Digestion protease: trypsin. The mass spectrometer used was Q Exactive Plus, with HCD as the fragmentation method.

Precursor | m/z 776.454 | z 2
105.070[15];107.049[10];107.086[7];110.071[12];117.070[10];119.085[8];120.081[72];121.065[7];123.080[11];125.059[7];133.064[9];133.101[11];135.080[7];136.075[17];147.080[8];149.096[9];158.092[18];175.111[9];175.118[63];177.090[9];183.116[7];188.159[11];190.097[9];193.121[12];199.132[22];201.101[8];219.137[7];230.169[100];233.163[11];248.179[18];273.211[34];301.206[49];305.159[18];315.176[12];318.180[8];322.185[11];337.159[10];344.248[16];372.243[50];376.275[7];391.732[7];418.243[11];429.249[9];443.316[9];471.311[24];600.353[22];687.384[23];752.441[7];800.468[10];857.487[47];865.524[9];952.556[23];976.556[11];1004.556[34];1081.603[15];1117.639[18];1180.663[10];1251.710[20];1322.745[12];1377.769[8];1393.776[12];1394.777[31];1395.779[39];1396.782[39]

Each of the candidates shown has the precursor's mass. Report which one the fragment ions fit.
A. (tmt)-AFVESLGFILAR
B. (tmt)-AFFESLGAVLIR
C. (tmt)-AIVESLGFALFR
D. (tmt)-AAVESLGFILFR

Option: D; peptide: (tmt)-AAVESLGFILFR. Matching the b and y ions to the spectrum gives 3 for A, 3 for B, 5 for C and 17 for D.

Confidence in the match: very strong, 99%
Assigned peaks: whole tag = 230.169; imm(F) = 120.081; y1 = 175.118; b2 = 372.243; b1 = 301.206; b7 = 857.487; a1 = 273.211; b8 = 1004.556; b3 = 471.311; b5 = 687.384; y8 = 952.556; b4 = 600.353; y11 = 1251.710; y2-NH3 = 305.159; y1-NH3 = 158.092; b9 = 1117.639; a2 = 344.248; y9 = 1081.603; y3-NH3 = 418.243; y2 = 322.185; a8 = 976.556; y10 = 1180.663; b6 = 800.468; y7 = 865.524; a3 = 443.316; internal-LGF = 318.180; y6 = 752.441